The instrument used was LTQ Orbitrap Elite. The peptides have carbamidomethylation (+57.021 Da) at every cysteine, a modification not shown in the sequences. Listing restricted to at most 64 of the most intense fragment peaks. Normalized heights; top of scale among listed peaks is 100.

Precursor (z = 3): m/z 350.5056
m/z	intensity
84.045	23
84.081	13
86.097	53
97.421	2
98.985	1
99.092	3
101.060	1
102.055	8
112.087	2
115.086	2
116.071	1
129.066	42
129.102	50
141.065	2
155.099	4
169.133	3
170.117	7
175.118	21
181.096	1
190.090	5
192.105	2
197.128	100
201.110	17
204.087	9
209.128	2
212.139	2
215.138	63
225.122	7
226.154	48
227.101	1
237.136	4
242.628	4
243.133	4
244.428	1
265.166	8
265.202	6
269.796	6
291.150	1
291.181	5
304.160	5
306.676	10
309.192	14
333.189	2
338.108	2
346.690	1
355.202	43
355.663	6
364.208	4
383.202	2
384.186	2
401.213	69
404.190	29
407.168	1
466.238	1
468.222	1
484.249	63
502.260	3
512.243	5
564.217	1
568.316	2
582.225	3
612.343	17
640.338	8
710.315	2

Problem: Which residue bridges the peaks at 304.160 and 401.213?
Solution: Peak-to-peak difference 97.053; matches proline (P), residue mass 97.053.

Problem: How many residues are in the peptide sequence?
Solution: Its length is 8 residues.

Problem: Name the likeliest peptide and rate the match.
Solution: EIPKT[+79.9663]PER
ID confidence: very strong

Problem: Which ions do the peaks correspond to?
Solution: 84.05 (imm. E-H2O), 84.08 (imm. K-NH3), 86.10 (imm. L/I), 102.06 (a1), 112.09 (imm. R-NH3), 175.12 (y1), 192.11 (y3-H2O++), 201.11 (y3++), 215.14 (a2), 225.12 (b2-H2O), 226.15 (internal PK), 227.10 (internal PE), 242.63 (y4-H3PO4++), 243.13 (b2), 269.80 (y6+++), 304.16 (y2), 306.68 (y5-H3PO4++), 355.20 (y6-H3PO4++), 355.66 (y5++), 383.20 (y3-H2O), 384.19 (y3-NH3), 401.21 (y3), 404.19 (y6++), 407.17 (internal PKT[+79.9663]), 484.25 (y4-H3PO4), 564.22 (y4-H2O), 582.23 (y4), 612.34 (y5-H3PO4), 710.32 (y5)